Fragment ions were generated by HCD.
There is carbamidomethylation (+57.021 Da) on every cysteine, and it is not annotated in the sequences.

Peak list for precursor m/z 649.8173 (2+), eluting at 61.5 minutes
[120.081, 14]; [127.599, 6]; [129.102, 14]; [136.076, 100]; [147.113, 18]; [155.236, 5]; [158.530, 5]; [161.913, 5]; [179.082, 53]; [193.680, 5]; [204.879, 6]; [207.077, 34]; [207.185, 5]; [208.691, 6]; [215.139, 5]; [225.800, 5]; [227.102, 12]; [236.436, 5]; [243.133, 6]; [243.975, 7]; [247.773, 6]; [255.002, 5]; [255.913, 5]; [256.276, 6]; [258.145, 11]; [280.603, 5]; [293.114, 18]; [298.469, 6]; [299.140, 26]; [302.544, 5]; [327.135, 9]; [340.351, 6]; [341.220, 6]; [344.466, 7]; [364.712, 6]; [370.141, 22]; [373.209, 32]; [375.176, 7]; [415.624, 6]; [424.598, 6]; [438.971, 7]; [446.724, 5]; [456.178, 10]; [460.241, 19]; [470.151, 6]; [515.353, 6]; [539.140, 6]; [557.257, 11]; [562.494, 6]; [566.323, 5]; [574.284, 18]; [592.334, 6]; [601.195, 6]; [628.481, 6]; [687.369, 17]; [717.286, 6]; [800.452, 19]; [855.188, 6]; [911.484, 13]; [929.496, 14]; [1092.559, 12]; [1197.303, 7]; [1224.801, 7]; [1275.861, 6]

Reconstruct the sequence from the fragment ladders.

The precursor is at m/z 649.8173, its charge is 2+, and its neutral mass is 1297.620 Da.

y series (read from the C-terminus; start 19.018, water plus a proton):
y1 147.113: +128.095 = K
y3 373.209: +226.096 = a gap, perhaps E + P
y4 460.241: +87.032 = S
y5 574.284: +114.043 = N
y6 687.369: +113.085 = L/I
y7 800.452: +113.083 = L/I
y8 929.496: +129.044 = E
y9 1092.559: +163.063 = Y
Last y -> MH+ (whole peptide): 206.07 = Y with the terminal +43.01

b ions in order from the N-terminus, measured from a proton (1.007):
b1 207.077: +206.070 = Y with the terminal +43.01
b2 370.141: +163.064 = Y

Result: [Carbamyl]-YYELLNS<226.096>K, incomplete where a mass is shown. Mass does not tell L from I, so L stands for either.

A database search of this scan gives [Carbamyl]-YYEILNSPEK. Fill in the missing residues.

The gap of 226.096 is PE, calculated 226.095.
The whole peptide comes to 1297.619 Da, against 1297.620 measured.

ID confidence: 0.99
Annotation: 136.076 imm. Y | 179.082 a1 | 207.077 b1 | 373.209 y3 | 370.141 b2 | 460.241 y4 | 800.452 y7 | 574.284 y5 | 293.114 internal-YE | 147.113 y1 | 687.369 y6 | 929.496 y8 | 129.102 y1-H2O | 911.484 y8-H2O | 1092.559 y9 | 227.102 internal-PE | 557.257 y5-NH3 | 258.145 y2-H2O | 341.220 internal-ILN | 243.133 internal-EI | 215.139 internal-EI-CO